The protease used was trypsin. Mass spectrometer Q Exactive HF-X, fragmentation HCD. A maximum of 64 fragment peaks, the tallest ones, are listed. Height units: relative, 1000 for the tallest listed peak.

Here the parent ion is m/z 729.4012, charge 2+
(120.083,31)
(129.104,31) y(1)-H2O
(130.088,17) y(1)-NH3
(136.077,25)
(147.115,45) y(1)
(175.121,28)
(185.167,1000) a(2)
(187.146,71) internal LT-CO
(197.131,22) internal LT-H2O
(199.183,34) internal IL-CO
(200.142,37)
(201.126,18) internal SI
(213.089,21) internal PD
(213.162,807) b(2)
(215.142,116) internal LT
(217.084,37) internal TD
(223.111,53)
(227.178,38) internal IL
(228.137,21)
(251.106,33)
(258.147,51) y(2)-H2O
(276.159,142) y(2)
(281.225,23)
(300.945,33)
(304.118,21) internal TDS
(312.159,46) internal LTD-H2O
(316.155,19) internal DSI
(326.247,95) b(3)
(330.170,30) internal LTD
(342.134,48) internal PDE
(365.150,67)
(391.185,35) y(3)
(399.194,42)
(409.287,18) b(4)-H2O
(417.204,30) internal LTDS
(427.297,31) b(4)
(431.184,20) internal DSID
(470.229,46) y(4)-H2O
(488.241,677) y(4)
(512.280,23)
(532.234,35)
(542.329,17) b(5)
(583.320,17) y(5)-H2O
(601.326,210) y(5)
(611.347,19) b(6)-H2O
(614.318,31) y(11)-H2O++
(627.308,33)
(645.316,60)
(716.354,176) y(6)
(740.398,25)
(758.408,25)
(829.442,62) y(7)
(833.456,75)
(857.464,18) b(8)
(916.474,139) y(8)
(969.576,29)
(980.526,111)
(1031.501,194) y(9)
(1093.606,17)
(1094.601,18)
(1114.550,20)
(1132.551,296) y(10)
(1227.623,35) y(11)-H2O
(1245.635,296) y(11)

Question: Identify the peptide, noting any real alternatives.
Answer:
1) VILTDSIDLPDEK [0.99]
Probably mixed in: SYNIFGSQSISVR/2 at m/z 729.38, with 175.121 (y(1)) | 251.106 (b(2)) | 365.150 (b(3)) | 833.456 (y(8)) | 980.526 (y(9)) | 1093.606 (y(10))